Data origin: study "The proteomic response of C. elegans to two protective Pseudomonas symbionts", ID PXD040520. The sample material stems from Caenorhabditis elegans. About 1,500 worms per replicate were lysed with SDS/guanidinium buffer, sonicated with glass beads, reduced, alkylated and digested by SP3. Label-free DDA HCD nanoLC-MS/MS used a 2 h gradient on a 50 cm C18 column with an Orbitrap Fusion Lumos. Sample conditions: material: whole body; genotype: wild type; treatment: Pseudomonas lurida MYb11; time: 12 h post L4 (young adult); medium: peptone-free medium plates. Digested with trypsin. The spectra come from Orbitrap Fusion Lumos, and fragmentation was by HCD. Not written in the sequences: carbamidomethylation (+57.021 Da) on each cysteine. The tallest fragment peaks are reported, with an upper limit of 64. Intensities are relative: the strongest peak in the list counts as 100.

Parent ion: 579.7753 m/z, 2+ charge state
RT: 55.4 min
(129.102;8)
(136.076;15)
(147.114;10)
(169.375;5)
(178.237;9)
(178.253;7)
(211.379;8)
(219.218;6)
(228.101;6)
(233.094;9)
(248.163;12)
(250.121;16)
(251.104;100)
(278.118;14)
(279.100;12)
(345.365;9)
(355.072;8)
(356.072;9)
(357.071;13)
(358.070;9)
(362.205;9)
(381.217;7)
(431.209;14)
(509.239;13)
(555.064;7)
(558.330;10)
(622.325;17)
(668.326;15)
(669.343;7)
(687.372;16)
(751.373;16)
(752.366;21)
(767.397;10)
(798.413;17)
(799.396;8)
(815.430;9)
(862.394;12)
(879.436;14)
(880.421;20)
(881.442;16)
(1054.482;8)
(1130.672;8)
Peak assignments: y1-H2O = 129.102, imm(Y) = 136.076, y1 = 147.114, a2 = 250.121, b2 = 278.118, y6 = 668.326, y7 = 767.397, y8 = 881.442
Best hit: NYNVAYTADK [90%]
Modified residues: none
Molecular formula: C51H75N13O18
Calculated monoisotopic mass: 1157.5353 Da
Mass error: +0.6 ppm
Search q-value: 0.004
Source protein: Cathepsin B-like cysteine proteinase 4 (cpr-4, P43508)
Protein positions: 217-226
Measured neutral mass: 1157.536 Da